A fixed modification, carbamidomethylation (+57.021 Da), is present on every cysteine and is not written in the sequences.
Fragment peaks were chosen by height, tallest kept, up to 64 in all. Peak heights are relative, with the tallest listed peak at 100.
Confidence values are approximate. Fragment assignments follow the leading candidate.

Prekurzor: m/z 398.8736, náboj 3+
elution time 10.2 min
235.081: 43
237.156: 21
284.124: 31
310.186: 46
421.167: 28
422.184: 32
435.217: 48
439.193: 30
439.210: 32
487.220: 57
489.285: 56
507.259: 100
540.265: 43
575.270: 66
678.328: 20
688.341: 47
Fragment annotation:
y4 507.26
b5 575.27
b6 +L 688.34
b2-17 235.08
Shortlist:
#1 HNVSHLCVTK | 60%
Neutral mass: 1193.599 Da

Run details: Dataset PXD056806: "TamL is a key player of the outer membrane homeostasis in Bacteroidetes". Organism(s): Flavobacterium johnsoniae. The sample: medium: CYE medium. Proteins were digested with trypsin. MS used: timsTOF Pro.